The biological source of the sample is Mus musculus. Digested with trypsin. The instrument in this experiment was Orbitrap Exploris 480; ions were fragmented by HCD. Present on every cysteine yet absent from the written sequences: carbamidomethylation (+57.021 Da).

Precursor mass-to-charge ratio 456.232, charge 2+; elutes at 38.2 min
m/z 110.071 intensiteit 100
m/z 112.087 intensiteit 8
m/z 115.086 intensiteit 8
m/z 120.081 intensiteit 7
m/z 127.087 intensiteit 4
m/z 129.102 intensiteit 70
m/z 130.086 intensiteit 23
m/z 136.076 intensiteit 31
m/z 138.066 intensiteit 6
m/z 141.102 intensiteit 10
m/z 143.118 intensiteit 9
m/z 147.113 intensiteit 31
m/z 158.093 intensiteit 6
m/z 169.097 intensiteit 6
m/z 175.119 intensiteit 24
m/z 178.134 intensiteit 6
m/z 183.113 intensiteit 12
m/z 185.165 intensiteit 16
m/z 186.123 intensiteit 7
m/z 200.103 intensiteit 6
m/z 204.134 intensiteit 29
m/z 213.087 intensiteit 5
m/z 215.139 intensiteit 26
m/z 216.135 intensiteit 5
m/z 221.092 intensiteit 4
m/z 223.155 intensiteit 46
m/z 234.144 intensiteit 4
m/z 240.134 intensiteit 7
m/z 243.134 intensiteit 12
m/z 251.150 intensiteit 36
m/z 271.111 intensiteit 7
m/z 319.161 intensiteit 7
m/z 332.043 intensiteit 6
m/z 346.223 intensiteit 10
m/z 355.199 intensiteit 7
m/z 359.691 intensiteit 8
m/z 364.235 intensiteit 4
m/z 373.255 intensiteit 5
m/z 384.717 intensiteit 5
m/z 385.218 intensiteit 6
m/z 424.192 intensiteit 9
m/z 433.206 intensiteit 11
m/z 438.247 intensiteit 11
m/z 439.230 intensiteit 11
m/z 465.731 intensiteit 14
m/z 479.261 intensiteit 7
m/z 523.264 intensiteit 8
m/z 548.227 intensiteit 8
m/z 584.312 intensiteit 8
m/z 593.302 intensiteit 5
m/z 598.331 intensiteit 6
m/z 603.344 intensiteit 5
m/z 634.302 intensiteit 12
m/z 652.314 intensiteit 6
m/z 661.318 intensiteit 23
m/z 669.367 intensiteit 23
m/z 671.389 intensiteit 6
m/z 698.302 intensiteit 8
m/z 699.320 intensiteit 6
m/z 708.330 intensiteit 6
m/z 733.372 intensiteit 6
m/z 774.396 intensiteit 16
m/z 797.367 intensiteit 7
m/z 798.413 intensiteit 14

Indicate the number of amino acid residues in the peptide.
8 residues long.

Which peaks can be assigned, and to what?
{"y1 +K": 147.113, "y2 +G": 204.134, "y3 +D": 319.161, "y4 +N": 433.206, "y5 +D": 548.227, "y6 +L": 661.318, "y7 +L": 774.396, "b2 +HL": 251.150, "b3 +L": 364.235, "b4 +D": 479.261, "b4²⁺": 240.134, "b5 +N": 593.302, "b6 +D": 708.330, "y1-H2O": 129.102, "y1-NH3": 130.086, "y2-H2O": 186.123, "b3-H2O": 346.223, "a2": 223.155, "imm. H": 110.071}

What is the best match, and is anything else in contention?
1. HLLDNDGK | high, 99%

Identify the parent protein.
Calpastatin (Cast, P51125), residues 698 to 705.

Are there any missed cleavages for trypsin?
No, none.

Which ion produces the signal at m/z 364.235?
What appears at m/z 364.235 is b3, namely the first 3 residues (HLL), charge 1+.

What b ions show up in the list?
b2, b3, b4, b5 and b6.